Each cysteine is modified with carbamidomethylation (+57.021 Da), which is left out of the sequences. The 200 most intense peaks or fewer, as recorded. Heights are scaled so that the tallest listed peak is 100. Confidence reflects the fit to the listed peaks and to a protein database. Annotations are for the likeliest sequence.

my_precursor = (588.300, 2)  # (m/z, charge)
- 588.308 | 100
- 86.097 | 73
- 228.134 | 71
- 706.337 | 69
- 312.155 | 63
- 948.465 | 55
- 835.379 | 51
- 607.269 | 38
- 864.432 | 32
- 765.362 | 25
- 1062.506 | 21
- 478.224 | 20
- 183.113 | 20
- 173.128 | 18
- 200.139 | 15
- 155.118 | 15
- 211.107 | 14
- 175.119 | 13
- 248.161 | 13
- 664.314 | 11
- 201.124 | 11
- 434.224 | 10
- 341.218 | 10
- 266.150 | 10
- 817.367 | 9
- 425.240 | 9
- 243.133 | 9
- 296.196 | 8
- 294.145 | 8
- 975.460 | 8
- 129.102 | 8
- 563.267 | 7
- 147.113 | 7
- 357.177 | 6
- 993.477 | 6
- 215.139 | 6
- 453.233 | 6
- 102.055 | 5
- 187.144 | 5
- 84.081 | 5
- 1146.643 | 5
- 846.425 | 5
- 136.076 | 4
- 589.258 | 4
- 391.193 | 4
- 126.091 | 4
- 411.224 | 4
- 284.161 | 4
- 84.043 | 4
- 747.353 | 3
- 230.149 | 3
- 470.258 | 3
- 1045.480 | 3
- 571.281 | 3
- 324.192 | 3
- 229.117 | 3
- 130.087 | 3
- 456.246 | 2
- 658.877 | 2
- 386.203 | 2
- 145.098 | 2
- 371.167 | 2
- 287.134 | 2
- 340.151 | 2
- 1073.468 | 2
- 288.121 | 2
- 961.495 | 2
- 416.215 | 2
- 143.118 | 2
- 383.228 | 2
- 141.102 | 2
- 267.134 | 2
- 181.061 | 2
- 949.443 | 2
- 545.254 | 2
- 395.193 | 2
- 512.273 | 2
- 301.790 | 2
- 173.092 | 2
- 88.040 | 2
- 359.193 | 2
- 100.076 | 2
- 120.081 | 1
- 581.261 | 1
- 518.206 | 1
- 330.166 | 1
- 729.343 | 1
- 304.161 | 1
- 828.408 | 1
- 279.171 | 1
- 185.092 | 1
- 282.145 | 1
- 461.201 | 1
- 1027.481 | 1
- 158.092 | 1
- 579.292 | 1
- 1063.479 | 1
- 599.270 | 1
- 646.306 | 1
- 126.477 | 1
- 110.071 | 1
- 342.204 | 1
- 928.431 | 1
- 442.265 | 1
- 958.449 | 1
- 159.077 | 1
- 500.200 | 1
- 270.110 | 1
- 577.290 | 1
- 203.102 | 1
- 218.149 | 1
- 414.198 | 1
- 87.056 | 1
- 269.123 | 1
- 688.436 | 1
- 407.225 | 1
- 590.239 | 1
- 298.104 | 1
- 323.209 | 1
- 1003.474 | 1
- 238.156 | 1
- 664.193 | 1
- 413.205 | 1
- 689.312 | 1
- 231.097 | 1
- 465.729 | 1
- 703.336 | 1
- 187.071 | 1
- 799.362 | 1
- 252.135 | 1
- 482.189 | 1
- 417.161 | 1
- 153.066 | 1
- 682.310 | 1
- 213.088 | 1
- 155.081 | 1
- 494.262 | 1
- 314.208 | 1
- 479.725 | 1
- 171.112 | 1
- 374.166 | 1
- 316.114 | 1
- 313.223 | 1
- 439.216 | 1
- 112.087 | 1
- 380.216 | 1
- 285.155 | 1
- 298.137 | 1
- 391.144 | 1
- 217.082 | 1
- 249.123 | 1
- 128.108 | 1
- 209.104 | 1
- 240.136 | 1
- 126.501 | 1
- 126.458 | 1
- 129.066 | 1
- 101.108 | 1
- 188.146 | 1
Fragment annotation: {"86.097": "Imm-L/I", "228.134": "b2", "706.337": "y6", "948.465": "y8", "835.379": "y7", "607.269": "y5", "1062.506": "y9", "478.224": "y4", "200.139": "a2", "211.107": "b2-NH3", "175.119": "y1", "201.124": "internal EV-CO", "341.218": "b3", "817.367": "y7-H2O", "243.133": "internal LE", "357.177": "internal NLE", "215.139": "internal LE-CO", "453.233": "b4-NH3", "102.055": "Imm-E", "391.193": "y3", "84.043": "Imm-E-H2O", "470.258": "b4", "1045.480": "y9-NH3", "324.192": "b3-NH3", "229.117": "internal EV", "456.246": "internal NLEV", "287.134": "y2-NH3", "304.161": "y2", "461.201": "y4-NH3", "158.092": "y1-NH3", "579.292": "precursor-H2O++", "342.204": "internal LEV", "442.265": "a4", "87.056": "Imm-N", "590.239": "y5-NH3", "323.209": "b3-H2O", "689.312": "y6-NH3", "465.729": "y8-H2O++", "374.166": "y3-NH3", "313.223": "a3", "112.087": "Imm-R-NH3", "217.082": "internal ES"}
Assignment: INLEVESSER
Reliability: 99%
Molecular formula: C48H82N14O20
Calculated monoisotopic mass: 1174.5830 Da
Backbone bonds with an ion: 9 of 9
Species: Sordaria macrospora

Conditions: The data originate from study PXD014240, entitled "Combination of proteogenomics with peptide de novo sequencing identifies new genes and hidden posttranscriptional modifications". Biological source: Sordaria macrospora. Sample conditions: strain: R19027 (wild type); genotype: wild type; genome: PRJNA391581; material: mycelium; time: 7 days; medium: BMM liquid medium; method: trypsin digestion, pH 8. enzyme=trypsin.